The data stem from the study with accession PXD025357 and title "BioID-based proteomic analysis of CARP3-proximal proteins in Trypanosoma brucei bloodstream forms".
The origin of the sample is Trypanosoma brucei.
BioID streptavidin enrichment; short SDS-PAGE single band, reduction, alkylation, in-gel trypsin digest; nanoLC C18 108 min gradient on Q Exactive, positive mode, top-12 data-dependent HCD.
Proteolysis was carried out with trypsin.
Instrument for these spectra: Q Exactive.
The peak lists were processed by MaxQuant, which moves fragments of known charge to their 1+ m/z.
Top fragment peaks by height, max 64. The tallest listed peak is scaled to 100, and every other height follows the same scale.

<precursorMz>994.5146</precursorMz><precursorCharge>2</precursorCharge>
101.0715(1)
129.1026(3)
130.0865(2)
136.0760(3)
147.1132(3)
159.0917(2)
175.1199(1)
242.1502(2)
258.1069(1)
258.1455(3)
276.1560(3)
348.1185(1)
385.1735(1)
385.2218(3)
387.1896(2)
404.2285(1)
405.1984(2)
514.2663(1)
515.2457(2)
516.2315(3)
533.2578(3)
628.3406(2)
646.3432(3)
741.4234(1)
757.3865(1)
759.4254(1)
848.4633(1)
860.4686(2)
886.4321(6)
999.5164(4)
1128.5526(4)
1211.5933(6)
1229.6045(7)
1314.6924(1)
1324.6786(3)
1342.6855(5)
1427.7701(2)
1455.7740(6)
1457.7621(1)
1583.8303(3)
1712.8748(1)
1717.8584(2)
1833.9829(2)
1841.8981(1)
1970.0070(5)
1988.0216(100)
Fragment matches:
m/z 147.1132: y1
m/z 276.1560: y2
m/z 405.1984: y3
m/z 533.2578: y4
m/z 646.3432: y5
m/z 759.4254: y6
m/z 860.4686: y7
m/z 385.2218: b3
m/z 514.2663: b4
m/z 757.3865: b7
m/z 886.4321: b8
m/z 999.5164: b9
m/z 1128.5526: b10
m/z 1229.6045: b11
m/z 1342.6855: b12
m/z 1455.7740: b13
m/z 1583.8303: b14
m/z 1712.8748: b15
m/z 129.1026: y1-H2O
m/z 130.0865: y1-NH3
m/z 258.1455: y2-H2O
m/z 387.1896: y3-H2O
m/z 515.2457: y4-H2O
m/z 516.2315: y4-NH3
m/z 741.4234: y6-H2O
m/z 1211.5933: b11-H2O
m/z 1324.6786: b12-H2O
m/z 1314.6924: a12
m/z 1427.7701: a13
m/z 1988.0216: p
m/z 101.0715: Q immonium
Potential peptides:
  RLDETAAELETLLQEEK (99%)
Modifications: none; Molecular formula: C84H142N22O33; Calculated monoisotopic mass: 1987.0110 Da; Mass error: +1.9 ppm; Intensity explained: 87%; Protein match: ADP-ribosylation factor-like protein 3 (Tb03.25B21.123, Q57XJ5); Position in protein: 98-114; Species: Trypanosoma brucei; Residues the ladder does not order: R1-D3, T5-A7